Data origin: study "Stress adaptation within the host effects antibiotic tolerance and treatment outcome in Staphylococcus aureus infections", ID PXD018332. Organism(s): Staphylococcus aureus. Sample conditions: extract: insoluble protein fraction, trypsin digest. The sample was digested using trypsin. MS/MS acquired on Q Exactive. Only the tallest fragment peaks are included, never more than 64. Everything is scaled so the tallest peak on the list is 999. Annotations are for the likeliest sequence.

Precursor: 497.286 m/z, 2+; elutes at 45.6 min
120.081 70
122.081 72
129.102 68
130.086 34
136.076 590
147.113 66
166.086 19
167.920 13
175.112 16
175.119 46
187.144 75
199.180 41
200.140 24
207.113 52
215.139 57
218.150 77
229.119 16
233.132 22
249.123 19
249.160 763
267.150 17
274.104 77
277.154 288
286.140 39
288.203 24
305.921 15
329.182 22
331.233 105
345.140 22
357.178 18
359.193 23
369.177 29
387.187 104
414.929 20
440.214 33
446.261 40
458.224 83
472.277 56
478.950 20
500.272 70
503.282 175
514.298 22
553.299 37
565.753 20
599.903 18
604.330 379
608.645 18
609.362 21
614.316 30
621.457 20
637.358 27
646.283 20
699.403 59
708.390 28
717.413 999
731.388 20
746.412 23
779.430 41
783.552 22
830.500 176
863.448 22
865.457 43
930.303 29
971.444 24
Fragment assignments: 147.11: y1 | 218.15: y2 | 331.23: y3 | 446.26: y4 | 503.28: y5 | 604.33: y6 | 717.41: y7 | 830.50: y8 | 277.15: b2 | 129.10: y1-H2O | 130.09: y1-NH3 | 200.14: y2-H2O | 699.40: y7-H2O | 249.16: a2 | 187.14: internal LT-CO | 215.14: internal LT | 229.12: internal DL | 274.10: internal TGD | 286.14: internal GDL | 357.18: internal GDLA | 387.19: internal LTGD | 136.08: immonium Y
Suggested sequence: YLLTGDLAK (prob. 99%)
Modified residues: none
Theoretical neutral mass: 992.5542 Da
Backbone bonds with an ion: 8 of 8
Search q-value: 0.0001
Residues the ladder does not order: none